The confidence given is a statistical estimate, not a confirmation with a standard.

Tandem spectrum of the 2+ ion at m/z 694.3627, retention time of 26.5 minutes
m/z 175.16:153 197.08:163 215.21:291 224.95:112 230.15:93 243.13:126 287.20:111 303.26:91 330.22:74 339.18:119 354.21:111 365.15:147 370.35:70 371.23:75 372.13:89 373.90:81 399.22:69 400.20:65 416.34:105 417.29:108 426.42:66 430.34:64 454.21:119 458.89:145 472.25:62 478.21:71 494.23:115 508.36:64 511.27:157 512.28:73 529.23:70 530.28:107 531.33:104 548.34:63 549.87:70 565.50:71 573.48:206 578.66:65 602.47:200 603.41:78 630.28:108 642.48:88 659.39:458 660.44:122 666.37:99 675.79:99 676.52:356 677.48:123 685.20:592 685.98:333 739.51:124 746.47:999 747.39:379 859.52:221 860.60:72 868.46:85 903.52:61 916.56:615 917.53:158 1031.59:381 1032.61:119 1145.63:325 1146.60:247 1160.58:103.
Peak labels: y1 175.16, y2 303.26, y3 416.34, y5 602.47, y6 659.39, y6^2 330.22, y7 746.47, y7^2 373.90, y8 859.52, y8^2 430.34, y9 916.56, y9^2 458.89, y10 1031.59, y11 1145.63, y11^2 573.48, b2 243.13, b4 472.25, b5 529.23, y3-NH3 399.22, b3-H2O 339.18, b4-H2O 454.21, b5-H2O 511.27, a2 215.21, b6 or y6-NH3 642.48, precursor-H2O^2 685.20, y5 iso1 603.41, y6 iso1 660.44, y7 iso1 747.39, y8 iso1 860.60, y9 iso1 917.53, y10 iso1 1032.61, y11 iso1 1146.60
Top hit: ELNDGLSGGEIKR - 99%
Chemical formula: C57H98N18O22
Theoretical neutral mass: 1386.7103 Da
Precursor error: +0.4 ppm
Intensity explained: 67%

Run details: The proteins had been digested by trypsin. Instrument: Orbitrap Fusion Lumos (fragmentation by HCD). MS2 resolution: low (0.5 m/z tolerance).